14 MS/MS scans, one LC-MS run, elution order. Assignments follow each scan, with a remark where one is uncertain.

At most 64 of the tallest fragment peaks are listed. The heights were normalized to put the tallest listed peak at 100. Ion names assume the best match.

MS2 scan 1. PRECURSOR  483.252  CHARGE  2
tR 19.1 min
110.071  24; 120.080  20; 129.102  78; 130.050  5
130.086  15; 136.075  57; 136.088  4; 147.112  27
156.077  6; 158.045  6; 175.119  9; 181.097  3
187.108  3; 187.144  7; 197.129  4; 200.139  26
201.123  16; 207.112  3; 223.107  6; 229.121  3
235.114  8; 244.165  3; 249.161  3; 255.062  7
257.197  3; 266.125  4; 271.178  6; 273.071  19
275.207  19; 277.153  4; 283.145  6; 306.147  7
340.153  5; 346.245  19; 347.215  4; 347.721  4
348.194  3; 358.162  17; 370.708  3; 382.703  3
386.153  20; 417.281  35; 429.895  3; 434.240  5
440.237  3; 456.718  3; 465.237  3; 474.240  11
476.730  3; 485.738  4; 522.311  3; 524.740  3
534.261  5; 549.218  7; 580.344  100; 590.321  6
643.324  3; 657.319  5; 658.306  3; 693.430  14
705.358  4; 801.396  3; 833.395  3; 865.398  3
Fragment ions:
580.34  y5
129.10  y1-H2O
136.08  Imm-Y
417.28  y4
147.11  y1
200.14  internal AK
386.15  b3
273.07  b2
346.25  y3
275.21  y2
358.16  a3
130.09  y1-NH3
693.43  y6
474.24  precursor-H2O++
549.22  b4
255.06  b2-H2O
158.05  b1
271.18  internal AAK
434.24  internal YAAK
130.05  a1
347.22  y6++
277.15  internal IY
348.19  internal IYA
257.20  y2-H2O
249.16  internal IY-CO
Call: [+27.9949]-EDIYAAKK (strong)
Mods: formylation on the N-terminus
Chemical formula: C43H68N10O15
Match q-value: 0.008
Taxon: Homo sapiens
Neutral mass: 964.489 Da
Order not fixed by the main ion series: none

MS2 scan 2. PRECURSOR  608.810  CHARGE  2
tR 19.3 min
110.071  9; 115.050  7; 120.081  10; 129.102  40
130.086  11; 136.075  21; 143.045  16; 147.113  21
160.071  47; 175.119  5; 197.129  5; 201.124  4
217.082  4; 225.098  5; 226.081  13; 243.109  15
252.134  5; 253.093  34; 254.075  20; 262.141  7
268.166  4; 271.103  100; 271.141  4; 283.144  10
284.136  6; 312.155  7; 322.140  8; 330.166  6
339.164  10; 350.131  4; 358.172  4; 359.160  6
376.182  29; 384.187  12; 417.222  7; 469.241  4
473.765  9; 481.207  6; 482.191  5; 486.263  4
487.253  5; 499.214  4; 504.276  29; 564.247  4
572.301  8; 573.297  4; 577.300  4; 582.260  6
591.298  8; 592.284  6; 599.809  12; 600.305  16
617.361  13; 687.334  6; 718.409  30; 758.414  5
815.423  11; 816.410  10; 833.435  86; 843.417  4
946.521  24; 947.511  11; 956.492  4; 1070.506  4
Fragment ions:
271.10  b2
833.44  y7
129.10  y1-H2O
253.09  b2-H2O
718.41  y6
376.18  y3
504.28  y4
946.52  y8
147.11  y1
254.08  b2-NH3
143.05  b1
600.31  precursor-H2O++ isotope
243.11  a2
617.36  y5
599.81  precursor-H2O++
384.19  b3
130.09  y1-NH3
815.42  y7-H2O
816.41  y7-NH3
473.77  y8++
262.14  y2
417.22  y7++
115.05  a1
312.16  internal IDT-H2O
481.21  b4-H2O
330.17  internal IDT
487.25  y4-NH3
482.19  b4-NH3
1070.51  b9
486.26  y4-H2O
499.21  b4
358.17  y3-H2O
469.24  b8-H2O++
217.08  internal DT
Call: [+27.9949]-NQIDTIKNDK (moderate)
Neutral mass: 1215.605 Da

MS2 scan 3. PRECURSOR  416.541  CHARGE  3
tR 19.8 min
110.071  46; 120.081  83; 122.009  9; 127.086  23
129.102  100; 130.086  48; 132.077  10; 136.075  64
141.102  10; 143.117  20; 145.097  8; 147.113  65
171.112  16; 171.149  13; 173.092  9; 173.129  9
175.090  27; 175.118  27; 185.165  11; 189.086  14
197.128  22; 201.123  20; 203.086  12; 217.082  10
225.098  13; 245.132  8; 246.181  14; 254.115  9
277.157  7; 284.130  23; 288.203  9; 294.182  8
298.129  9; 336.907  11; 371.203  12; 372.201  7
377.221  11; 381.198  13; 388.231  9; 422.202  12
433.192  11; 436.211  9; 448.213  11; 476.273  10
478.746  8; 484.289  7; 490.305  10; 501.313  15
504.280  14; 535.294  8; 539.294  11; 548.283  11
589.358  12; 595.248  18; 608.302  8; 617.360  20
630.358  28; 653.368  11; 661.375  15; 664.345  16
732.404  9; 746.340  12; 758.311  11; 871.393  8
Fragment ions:
129.10  y1-H2O
147.11  y1
136.08  Imm-Y
130.09  y1-NH3
110.07  Imm-H
595.25  b5
246.18  y2
377.22  y3
758.31  b6
653.37  y5
490.31  y4
298.13  b5++
254.12  b2-H2O
871.39  b7
Call: [+27.9949]-DKEGHYIMVK (strong)
Mods: formylation on the N-terminus
Chemical formula: C55H86N14O17S
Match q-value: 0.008
Taxon: Homo sapiens
Neutral mass: 1246.601 Da
Order not fixed by the main ion series: D1-H5

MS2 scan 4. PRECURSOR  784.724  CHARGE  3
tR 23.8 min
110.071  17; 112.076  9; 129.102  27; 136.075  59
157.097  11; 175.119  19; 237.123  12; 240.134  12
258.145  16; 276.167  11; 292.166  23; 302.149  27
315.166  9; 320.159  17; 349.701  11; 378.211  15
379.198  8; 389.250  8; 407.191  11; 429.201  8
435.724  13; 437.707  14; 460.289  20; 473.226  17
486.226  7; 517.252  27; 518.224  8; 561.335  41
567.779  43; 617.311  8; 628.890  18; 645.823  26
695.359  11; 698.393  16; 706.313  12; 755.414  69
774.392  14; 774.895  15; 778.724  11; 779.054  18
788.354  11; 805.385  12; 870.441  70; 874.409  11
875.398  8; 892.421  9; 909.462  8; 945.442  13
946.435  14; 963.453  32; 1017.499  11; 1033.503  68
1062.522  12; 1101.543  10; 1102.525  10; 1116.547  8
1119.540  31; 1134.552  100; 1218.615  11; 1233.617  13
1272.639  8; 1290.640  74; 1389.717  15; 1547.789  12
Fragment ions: none made
Call: unknown
Neutral mass: 2351.150 Da

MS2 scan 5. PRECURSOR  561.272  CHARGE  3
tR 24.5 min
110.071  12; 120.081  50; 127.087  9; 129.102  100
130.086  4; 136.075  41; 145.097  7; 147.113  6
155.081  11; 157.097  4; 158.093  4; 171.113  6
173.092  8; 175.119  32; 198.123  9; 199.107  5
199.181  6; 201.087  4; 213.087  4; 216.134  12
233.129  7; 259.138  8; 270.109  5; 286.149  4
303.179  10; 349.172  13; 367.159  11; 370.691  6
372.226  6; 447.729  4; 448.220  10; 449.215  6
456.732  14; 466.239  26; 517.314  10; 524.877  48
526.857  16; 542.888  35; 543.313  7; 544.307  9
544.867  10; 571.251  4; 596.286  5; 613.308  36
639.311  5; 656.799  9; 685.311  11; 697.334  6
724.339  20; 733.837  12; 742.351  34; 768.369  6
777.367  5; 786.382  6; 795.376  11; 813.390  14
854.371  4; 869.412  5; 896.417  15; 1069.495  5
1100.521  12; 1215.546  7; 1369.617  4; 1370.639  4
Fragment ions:
120.08  Imm-F
136.08  Imm-Y
613.31  y4
742.35  y5
175.12  y1
466.24  y3
724.34  y5-H2O
896.42  y7
813.39  y6
1100.52  y9
733.84  y13++
216.13  b2
155.08  internal PG
795.38  y6-H2O
685.31  y12++
367.16  internal PGPD
303.18  y2
198.12  b2-H2O
127.09  internal PG-CO
656.80  y11++
173.09  internal AE-CO
1215.55  y10
449.22  y3-NH3
786.38  b8
768.37  b8-H2O
639.31  b7
869.41  b9
596.29  y4-NH3
199.11  b2-NH3
1069.50  b11
270.11  internal GPD
157.10  b3++
158.09  y1-NH3
571.25  internal PGPDGF
1369.62  y12
286.15  y2-NH3
201.09  internal AE
213.09  internal PD
Call: KSPGPDGFT[-18.0106]AEFYQR (strong)
Mods: dehydration on T9
Chemical formula: C77H108N20O23
Taxon: Homo sapiens
Neutral mass: 1680.794 Da
Order not fixed by the main ion series: K1-S2

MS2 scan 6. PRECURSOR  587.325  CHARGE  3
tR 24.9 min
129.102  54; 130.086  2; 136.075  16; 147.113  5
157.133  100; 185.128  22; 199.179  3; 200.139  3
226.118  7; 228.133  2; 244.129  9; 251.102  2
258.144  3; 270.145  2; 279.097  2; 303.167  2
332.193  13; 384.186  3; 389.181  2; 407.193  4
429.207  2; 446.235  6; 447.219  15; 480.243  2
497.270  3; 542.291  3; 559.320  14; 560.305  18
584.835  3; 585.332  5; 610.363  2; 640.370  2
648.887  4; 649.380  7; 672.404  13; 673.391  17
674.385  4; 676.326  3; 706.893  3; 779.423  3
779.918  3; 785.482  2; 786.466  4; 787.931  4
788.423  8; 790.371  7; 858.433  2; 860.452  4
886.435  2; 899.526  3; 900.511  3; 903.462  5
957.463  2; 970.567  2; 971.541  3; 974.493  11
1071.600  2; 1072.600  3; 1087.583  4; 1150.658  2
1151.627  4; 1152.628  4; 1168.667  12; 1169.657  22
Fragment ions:
157.13  a2
129.10  y1-H2O
1169.66  y11
185.13  b2
560.31  y5
673.39  y6
136.08  Imm-Y
447.22  y4
332.19  y3
974.49  b9
244.13  internal DK
788.42  y14++
649.38  y12++
147.11  y1
585.33  y11++
1087.58  b10
860.45  b8
407.19  internal YDK
786.47  y7
1152.63  y11-NH3
1151.63  y11-H2O
900.51  y8
706.89  y13++
1072.60  y10
200.14  internal NI-CO
779.92  y14-NH3++
497.27  internal PTANI
384.19  internal PTAN
258.14  y2-NH3
971.54  y9
779.42  y14-H2O++
228.13  internal NI
957.46  b9-NH3
640.37  y12-H2O++
251.10  internal YD-CO
130.09  y1-NH3
429.21  y4-H2O
279.10  internal YD
270.15  internal PTA
Call: AIYDKPTANIILN[+0.9840]GQK (strong)
Mods: deamidation on N13
Chemical formula: C79H130N20O25
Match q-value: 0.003
Taxon: Homo sapiens
Neutral mass: 1758.953 Da
Order not fixed by the main ion series: A1-I2, G14-Q15

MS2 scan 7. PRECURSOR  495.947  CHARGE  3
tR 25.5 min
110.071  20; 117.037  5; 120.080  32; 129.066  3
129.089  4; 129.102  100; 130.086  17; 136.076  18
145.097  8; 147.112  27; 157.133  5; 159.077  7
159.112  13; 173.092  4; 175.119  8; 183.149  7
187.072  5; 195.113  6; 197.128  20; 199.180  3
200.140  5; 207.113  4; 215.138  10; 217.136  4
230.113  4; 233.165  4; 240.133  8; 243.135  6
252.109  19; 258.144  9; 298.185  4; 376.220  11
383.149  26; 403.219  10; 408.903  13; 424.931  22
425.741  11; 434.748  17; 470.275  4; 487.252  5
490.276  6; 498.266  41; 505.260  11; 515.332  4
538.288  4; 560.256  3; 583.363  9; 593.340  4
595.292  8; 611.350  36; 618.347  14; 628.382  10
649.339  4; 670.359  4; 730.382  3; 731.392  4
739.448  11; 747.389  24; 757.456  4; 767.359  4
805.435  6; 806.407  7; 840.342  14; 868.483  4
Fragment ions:
129.10  y1-H2O
498.27  b4
611.35  b5
147.11  y1
747.39  y6
130.09  y1-NH3
434.75  b7++
618.35  y5
376.22  y3
425.74  b7-H2O++
739.45  b6
505.26  y4
258.14  y2-NH3
490.28  precursor-NH3+++
487.25  y4-H2O
868.48  b7
470.28  a4
593.34  b5-H2O
670.36  b11++
298.19  b2
Call: [+27.9949]-IRAELKEIETQK (strong)
Mods: formylation on the N-terminus
Chemical formula: C64H112N18O22
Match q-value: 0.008
Taxon: Homo sapiens
Neutral mass: 1484.819 Da
Order not fixed by the main ion series: I1-R2, A3-E4, T10-Q11

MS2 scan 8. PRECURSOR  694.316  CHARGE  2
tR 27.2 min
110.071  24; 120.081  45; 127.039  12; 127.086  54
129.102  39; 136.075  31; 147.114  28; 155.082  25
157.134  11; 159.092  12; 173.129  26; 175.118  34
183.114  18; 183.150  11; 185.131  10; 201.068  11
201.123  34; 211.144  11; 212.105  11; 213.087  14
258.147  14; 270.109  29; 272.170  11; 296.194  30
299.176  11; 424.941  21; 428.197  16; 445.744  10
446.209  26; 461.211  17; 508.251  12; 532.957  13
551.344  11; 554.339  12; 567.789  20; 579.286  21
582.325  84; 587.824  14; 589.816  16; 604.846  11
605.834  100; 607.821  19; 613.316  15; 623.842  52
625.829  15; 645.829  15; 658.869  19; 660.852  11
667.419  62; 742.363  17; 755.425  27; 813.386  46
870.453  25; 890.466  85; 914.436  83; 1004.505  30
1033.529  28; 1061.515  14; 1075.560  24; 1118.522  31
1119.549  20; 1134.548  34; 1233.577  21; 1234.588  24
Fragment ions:
914.44  y7
127.09  a2
813.39  y6
120.08  Imm-F
175.12  y1
1118.52  y9
136.08  Imm-Y
270.11  b3
155.08  b2
1234.59  y10 isotope
1233.58  y10
742.36  y5
613.32  y4
1061.52  y8
Call: GPDGFTAEFYQR (very strong)
Mods: none
Chemical formula: C63H86N16O20
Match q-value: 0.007
Taxon: Homo sapiens
Neutral mass: 1386.617 Da
Order not fixed by the main ion series: G1-P2, F9-Q11

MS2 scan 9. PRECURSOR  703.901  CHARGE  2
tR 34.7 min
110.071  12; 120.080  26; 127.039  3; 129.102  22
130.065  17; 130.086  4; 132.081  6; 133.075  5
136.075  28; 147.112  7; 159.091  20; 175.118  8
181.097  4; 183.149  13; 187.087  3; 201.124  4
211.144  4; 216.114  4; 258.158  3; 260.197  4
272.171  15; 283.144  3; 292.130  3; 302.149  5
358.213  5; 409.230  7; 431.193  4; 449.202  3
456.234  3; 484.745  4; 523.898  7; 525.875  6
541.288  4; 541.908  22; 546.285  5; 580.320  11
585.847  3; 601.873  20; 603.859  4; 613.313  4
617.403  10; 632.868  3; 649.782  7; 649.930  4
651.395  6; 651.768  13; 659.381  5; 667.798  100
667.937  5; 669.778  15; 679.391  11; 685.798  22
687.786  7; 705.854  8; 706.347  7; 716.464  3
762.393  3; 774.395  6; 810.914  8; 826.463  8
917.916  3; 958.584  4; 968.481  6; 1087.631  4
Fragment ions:
136.08  Imm-Y
120.08  Imm-F
129.10  y1-H2O
617.40  y5
147.11  y1
302.15  b2-H2O
958.58  y8
1087.63  y9
130.09  y1-NH3
260.20  y2
431.19  b3-H2O
449.20  b3
716.46  y6
Call: [+27.9949]-YKEELVPFLLK (moderate)
Neutral mass: 1405.787 Da

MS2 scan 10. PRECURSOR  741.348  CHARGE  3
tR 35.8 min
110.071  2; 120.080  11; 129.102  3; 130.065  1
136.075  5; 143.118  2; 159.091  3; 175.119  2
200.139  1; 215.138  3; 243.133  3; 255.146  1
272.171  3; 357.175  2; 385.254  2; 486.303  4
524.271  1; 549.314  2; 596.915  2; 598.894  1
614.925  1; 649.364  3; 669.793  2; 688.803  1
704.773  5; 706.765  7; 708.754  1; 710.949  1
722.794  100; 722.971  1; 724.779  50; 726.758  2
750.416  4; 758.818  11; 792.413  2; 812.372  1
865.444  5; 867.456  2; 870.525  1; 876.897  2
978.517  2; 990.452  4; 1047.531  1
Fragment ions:
120.08  Imm-F
865.44  y7
136.08  Imm-Y
750.42  y6
486.30  y4
990.45  y16++
272.17  y2
243.13  b2
649.36  y5
215.14  a2
357.18  b3
175.12  y1
385.25  y3
978.52  y8
876.90  y14++
812.37  y13++
255.15  y2-NH3
Call: LENLEEMDTFLDTYTLPR with a sodium ion in place of a proton (+21.982 Da) (unlocalised) (strong)
Taxon: Homo sapiens
Neutral mass: 2221.022 Da

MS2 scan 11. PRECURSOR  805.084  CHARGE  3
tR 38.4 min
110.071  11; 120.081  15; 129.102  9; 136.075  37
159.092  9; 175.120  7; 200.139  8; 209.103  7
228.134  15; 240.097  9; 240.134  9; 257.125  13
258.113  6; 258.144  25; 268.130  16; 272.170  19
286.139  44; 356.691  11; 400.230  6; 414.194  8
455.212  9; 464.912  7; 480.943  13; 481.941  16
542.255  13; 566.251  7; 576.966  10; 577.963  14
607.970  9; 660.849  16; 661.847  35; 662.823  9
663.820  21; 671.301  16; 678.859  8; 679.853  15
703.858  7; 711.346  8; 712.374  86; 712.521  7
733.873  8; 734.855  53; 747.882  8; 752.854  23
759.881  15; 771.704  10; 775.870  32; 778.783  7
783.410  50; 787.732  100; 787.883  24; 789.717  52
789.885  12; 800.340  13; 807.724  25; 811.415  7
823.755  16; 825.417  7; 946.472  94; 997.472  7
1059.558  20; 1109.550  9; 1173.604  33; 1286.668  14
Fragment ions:
946.47  y9
712.37  y7
783.41  y8
286.14  b3
136.08  Imm-Y
1173.60  y11
258.14  a3
1059.56  y10
272.17  y2
671.30  b6
268.13  b3-H2O
228.13  internal LN
800.34  b7
257.13  internal QQ
542.26  b5
356.69  y7++
1109.55  b10-H2O
200.14  internal LN-CO
414.19  b4
175.12  y1
400.23  y4
Call: [+27.9949]-GSIQQEELTILNIYAPNTGAPR (strong)
Mods: formylation on the N-terminus
Chemical formula: C105H169N29O36
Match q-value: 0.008
Taxon: Homo sapiens
Neutral mass: 2412.230 Da
Order not fixed by the main ion series: G1-I3, L8-L11, P16-T18, G19-A20

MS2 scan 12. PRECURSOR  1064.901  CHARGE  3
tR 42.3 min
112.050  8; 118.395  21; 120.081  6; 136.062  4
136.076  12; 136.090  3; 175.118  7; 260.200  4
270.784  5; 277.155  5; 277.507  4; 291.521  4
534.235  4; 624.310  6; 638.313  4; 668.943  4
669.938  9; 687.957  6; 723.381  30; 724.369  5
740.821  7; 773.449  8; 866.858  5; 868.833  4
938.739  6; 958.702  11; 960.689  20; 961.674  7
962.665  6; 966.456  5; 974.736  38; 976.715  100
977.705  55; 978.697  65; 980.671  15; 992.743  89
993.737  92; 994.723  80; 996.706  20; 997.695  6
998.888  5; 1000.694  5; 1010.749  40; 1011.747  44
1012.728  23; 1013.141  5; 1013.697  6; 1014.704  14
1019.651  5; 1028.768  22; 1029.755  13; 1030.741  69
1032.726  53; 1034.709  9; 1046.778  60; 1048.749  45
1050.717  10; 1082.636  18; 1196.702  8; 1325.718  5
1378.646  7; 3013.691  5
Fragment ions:
1082.64  y10
136.08  Imm-Y
773.45  y7
1196.70  y11
1378.65  b12
624.31  b11++
120.08  Imm-F
1325.72  y12
260.20  y2
Call: EEVKLSLFADDMIVYLENPIVSAQNLLK with an M+1 precursor (moderate)
Neutral mass: 3191.681 Da (M+1 peak)

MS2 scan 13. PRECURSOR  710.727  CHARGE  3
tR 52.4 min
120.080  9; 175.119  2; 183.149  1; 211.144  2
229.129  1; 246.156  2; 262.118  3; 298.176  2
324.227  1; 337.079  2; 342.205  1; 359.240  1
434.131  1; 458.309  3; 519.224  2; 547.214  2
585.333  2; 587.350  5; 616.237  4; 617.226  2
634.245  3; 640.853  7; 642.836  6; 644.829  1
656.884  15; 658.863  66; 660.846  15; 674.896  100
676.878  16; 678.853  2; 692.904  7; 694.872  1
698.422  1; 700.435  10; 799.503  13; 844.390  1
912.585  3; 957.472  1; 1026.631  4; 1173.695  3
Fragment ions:
799.50  y7
700.44  y6
120.08  Imm-F
587.35  y5
616.24  b6-H2O
1026.63  y9
912.59  y8
1173.70  y10
634.25  b6
458.31  y4
617.23  b6-NH3
246.16  y2
519.22  a5
175.12  y1
298.18  internal PLS
337.08  b3
547.21  b5
698.42  internal PLLFNI
359.24  y3
957.47  b9
342.21  y6-NH3++
324.23  internal PLL
844.39  b8
229.13  y2-NH3
434.13  b4
Call: QGC[+47.9847]PLSPLLFNIVLEVLAR (strong)
Mods: trioxidation on C3
Chemical formula: C96H160N24O28S
Taxon: Homo sapiens
Neutral mass: 2129.159 Da
Order not fixed by the main ion series: Q1-C3, P7-L8

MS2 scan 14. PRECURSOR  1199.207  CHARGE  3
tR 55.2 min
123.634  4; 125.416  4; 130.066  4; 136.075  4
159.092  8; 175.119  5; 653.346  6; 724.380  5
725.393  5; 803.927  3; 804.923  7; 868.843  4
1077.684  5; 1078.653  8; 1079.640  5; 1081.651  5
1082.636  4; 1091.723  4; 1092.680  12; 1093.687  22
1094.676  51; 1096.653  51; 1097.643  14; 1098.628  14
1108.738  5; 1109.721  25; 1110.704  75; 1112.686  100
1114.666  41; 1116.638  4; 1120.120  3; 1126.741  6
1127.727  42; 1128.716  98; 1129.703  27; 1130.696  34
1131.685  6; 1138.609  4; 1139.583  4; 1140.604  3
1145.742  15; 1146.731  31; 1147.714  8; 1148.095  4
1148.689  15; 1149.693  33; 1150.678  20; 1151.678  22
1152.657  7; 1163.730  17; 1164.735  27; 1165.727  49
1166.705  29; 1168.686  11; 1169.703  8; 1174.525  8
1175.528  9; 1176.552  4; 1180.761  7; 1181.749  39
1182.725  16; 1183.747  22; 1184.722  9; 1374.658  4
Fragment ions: none made
Call: not identified
Neutral mass: 3594.599 Da

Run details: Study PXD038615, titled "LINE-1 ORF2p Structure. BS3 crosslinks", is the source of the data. Species: Homo sapiens. Purified recombinant human LINE-1 ORF2p was cross-linked with the reagent BS3 to obtain distance restraints for structural modelling. Full-length ORF2p was cross-linked at different BS3 amounts or times. Experimental condition: material: purified full-length ORF2p protein; treatment: BS3 cross-linker. The protease here was trypsin. Instrument: Orbitrap Exploris 480, HCD.